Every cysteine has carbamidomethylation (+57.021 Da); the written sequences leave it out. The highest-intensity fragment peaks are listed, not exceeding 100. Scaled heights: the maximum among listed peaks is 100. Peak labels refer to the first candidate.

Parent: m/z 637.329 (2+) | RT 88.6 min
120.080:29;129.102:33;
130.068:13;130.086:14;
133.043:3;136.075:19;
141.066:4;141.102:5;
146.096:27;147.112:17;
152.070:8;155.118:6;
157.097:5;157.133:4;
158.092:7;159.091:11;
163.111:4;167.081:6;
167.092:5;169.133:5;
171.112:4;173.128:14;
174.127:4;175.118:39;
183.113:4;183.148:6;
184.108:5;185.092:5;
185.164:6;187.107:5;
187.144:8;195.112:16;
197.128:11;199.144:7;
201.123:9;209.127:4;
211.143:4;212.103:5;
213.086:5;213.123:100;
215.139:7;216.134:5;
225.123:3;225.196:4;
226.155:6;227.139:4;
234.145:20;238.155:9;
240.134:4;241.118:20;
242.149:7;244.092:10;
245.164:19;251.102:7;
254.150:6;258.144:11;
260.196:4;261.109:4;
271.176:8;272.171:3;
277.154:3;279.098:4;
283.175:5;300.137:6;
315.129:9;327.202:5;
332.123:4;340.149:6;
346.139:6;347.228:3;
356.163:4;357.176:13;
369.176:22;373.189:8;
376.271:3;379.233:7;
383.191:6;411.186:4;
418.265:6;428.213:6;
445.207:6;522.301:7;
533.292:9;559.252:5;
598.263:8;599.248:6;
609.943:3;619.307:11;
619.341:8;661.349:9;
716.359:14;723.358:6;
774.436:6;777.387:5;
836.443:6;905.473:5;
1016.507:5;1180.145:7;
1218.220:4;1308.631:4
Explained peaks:
147.112  y(1)
234.145  y(2)
347.228  y(3)
418.265  y(4)
533.292  y(5)
661.349  y(6)
774.436  y(7)
905.473  y(8)
241.118  b(2)
369.176  b(3)
129.102  y(1)-H2O
130.086  y(1)-NH3
216.134  y(2)-H2O
258.144  y(5)-H2O++
1016.507  y(9)-NH3
213.123  a(2)
315.129  int QDA
357.176  int LQD
373.189  int QML
428.213  int LQDA
Assignment: [+26.0157]-DVQMLQDAISK, probable, 85%
Cleavages seen: 9 of 10 | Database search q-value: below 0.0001 | Source protein: Hsp90 co-chaperone Cdc37 (CDC37, Q16543) | Species: Homo sapiens | Order not shown by the fragments: D1-V2

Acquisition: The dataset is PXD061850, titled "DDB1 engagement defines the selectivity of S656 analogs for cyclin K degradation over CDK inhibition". Taxon: Homo sapiens. Recorded for this sample: strain: OCI-AML5; material: cells. The peptides result from digestion with trypsin. Spectra were acquired by HCD fragmentation; the instrument was Q Exactive HF.